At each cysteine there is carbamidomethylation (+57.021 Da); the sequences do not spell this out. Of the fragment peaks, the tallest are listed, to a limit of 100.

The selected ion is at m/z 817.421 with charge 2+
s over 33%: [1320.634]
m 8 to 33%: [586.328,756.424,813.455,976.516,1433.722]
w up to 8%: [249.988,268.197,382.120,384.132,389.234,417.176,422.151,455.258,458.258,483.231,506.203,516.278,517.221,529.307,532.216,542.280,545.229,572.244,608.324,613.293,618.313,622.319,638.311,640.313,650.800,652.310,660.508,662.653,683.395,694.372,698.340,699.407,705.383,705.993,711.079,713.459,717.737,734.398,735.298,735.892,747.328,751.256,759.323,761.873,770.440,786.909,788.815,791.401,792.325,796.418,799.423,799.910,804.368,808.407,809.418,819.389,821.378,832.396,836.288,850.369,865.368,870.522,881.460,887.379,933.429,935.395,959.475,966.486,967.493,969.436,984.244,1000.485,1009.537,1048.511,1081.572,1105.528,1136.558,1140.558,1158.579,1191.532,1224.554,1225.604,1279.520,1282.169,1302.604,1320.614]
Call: ISLPSCYGGIGAPVSR (prob. 99%)
Modifications: only the fixed ones | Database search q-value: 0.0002
Labelled peaks: 529.31 y5, 586.33 y6, 640.31 b6-18, 652.31 y13-17^2, 699.41 y7, 756.42 y8, 796.42 y9-17, 808.41 precursor-18^2, 813.46 y9, 821.38 b7, 976.52 y10, 1048.51 b10, 1105.53 b11, 1136.56 y11, 1302.60 y13-18, 1320.63 y13, 1433.72 y14

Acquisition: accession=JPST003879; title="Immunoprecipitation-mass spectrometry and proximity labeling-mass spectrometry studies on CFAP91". The sample was sourced from Mus musculus. Experimental condition: method: nanoLC-MS/MS, timsTOF Pro. Proteolytic enzyme: trypsin.